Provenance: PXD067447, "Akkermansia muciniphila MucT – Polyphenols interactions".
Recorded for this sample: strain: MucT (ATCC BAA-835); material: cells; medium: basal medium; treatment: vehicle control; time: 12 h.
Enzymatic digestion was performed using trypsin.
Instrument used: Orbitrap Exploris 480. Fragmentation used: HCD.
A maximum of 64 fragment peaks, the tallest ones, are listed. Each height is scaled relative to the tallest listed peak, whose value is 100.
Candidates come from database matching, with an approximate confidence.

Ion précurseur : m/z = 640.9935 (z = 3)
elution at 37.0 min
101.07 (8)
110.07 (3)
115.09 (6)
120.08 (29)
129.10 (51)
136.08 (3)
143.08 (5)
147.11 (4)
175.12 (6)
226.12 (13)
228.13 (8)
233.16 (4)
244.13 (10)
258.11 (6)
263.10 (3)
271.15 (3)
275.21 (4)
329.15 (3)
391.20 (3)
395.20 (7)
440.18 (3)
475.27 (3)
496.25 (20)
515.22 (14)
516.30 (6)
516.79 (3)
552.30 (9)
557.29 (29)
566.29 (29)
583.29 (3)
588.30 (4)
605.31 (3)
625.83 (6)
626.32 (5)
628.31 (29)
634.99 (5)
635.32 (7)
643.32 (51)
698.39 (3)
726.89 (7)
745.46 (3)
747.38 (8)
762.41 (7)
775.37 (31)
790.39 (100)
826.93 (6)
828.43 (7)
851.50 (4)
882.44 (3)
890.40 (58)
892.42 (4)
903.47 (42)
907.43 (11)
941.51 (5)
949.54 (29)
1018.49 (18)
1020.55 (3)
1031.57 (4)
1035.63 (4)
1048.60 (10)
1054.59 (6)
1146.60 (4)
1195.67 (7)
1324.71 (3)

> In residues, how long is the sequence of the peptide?
Number of residues: 15.

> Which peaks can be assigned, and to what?
m/z 175.12: y1+
m/z 395.20: y3+
m/z 496.25: y4+
m/z 643.32: y5+
m/z 790.39: y6+
m/z 903.47: y7+
m/z 1031.57: y8+
m/z 1146.60: y9+
m/z 515.22: b4+
m/z 628.31: b5+
m/z 775.37: b6+
m/z 890.40: b7+
m/z 1018.49: b8+
m/z 566.29: b9++
m/z 557.29: b9-H2O++
m/z 747.38: a6+
m/z 634.99: p-H2O+++
m/z 635.32: p-NH3+++
m/z 244.13: DK internal
m/z 263.10: FD internal
m/z 391.20: FDK internal
m/z 120.08: immonium F
m/z 136.08: immonium Y

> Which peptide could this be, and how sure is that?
{"NRDEIFDKLFFTGYR": "99%"}
Likely co-fragmented peptide: AAQEAGAEFVGFEDLIKK [z=3] - b2+ 143.08, y1+ 147.11, y2+ 275.21, y8+ 949.54, y9+ 1048.60, y10+ 1195.67, y11+ 1324.71